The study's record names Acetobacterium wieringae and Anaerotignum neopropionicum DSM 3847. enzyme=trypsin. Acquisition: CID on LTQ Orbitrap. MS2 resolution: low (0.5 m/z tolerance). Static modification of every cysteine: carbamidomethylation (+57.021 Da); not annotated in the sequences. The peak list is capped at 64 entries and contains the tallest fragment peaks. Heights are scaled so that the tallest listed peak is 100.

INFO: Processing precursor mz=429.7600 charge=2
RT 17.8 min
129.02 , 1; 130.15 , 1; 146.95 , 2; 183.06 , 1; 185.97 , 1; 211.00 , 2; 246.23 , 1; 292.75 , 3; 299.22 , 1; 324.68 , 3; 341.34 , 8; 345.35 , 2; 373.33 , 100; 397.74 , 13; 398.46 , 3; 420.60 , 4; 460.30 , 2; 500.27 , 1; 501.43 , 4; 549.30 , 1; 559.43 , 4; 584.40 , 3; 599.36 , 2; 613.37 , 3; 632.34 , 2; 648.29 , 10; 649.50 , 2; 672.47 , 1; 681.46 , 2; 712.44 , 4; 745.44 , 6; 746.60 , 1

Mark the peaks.
501.43 (y5), 648.29 (y6 +M[+15.9949]), 324.68 (y6²⁺), 745.44 (y7 +P), 373.33 (y7²⁺), 211.00 (b2 +LP), 613.37 (b6), 712.44 (b7 +V), 746.60 (y7+i)

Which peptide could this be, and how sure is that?
LPM[+15.9949]GVVVK [99%]

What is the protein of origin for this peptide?
CO-methylating acetyl-CoA synthase (ACWI_32100, A0A1F2PDM8, Acetobacterium wieringae), residues 376 to 383 (shared; other genes: 1).

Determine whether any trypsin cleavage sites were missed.
None present.